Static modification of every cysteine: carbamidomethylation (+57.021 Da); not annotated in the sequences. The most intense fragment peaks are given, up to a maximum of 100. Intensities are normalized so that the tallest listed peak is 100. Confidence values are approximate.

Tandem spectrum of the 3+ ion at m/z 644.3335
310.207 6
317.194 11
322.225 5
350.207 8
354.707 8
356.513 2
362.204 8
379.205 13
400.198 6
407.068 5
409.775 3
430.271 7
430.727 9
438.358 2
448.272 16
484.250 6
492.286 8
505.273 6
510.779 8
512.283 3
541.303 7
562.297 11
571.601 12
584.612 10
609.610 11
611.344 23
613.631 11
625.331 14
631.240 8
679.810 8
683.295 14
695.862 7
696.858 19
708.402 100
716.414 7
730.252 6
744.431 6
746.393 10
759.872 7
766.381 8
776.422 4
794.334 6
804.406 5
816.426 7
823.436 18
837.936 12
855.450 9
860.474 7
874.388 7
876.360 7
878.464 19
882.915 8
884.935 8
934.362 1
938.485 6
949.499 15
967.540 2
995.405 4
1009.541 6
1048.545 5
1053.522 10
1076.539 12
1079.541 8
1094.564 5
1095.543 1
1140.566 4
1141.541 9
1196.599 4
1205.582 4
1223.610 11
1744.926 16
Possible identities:
1. GELIQHISSEEPVLHN[Deamidated]K	moderate, 80%
2. other	very weak, 20%
Measured neutral mass: 1929.979 Da
Annotated peaks:
708.402 y6
611.344 y5
878.464 b8
1744.926 y15
625.331 y16(3+)
1076.539 b10-H2O
562.297 internal PVLHN[Deamidated]
1223.610 b11
1053.522 y9
430.727 b8-H2O(2+)
354.707 y6(2+)
816.426 y14(2+)
860.474 b8-H2O
541.303 b5
759.872 y13(2+)
695.862 y12(2+)
1094.564 b10
1205.582 b11-H2O
1140.566 y10
512.283 y4

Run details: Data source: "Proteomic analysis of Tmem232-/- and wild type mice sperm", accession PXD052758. The specimen is from Mus musculus. Sample details: material: sperm from caudal epididymis; time: 8 weeks old; multiplexed genotypes: Tmem232 knockout and wild type. The enzyme used for digestion was trypsin. Acquired on timsTOF Pro. Fragments with a clear isotope pattern were recalculated as singly charged ions.